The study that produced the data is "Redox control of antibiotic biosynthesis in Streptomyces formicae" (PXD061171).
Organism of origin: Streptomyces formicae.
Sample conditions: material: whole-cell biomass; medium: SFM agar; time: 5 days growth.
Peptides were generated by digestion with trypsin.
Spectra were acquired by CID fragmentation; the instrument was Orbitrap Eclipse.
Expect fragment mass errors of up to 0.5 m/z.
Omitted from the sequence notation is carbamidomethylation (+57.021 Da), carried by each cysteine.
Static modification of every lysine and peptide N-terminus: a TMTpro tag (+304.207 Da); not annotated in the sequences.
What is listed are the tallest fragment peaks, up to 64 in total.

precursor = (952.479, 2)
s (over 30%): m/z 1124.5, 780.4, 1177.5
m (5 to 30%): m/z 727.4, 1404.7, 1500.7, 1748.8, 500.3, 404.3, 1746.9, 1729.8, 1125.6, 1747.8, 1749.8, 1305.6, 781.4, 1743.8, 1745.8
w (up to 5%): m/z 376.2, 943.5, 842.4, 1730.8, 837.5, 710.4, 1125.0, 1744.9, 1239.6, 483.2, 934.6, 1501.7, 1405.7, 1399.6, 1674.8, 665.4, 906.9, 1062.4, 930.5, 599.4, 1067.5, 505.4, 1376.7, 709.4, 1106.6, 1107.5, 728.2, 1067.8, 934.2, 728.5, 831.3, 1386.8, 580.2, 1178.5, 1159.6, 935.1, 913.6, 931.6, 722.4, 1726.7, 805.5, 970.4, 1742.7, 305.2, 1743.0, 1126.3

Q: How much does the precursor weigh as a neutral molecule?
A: The value is 1902.943 Da, the product of (m/z − 1.00728) and 2.

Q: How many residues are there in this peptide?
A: 15 residues long.

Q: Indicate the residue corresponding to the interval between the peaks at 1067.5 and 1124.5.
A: That is a gap of 57.0, so it matches glycine (G) (residue mass 57.0).

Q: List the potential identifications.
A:
1) VTCDGPGADQVPLDR - 99%

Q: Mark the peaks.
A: y11 (1124.5); b4 (780.4); b9 (1177.5); y6 (727.4); b11 (1404.7); y14 (1500.7); y4 (500.3); b1 (404.3); b14 (1729.8); b10 (1305.6); b4 13C (781.4); a1 (376.2); parent-18^2 (943.5); y7 (842.4); b14 13C (1730.8); b5 (837.5); y6-17 (710.4); y12 (1239.6); y4-17 (483.2); b6 (934.6); b12 (1501.7); b11 13C (1405.7); y13 (1399.6); b3 (665.4); b8 (1062.4); y5 (599.4); y10 (1067.5); b2 (505.4); a11 (1376.7); y6-18 (709.4); y11-18 (1106.6); b9 13C (1178.5); b9-18 (1159.6)

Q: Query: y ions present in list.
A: y4, y5, y6, y7, y10, y11, y12, y13 and y14.

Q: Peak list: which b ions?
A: b1, b2, b3, b4, b5, b6, b8, b9, b10, b11, b12 and b14.

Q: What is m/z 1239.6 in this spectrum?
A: m/z 1239.6 is identified as y12, representing the last 12 residues (DGPGADQVPLDR), charge 1+.

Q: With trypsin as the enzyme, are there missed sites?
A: No missed cleavages.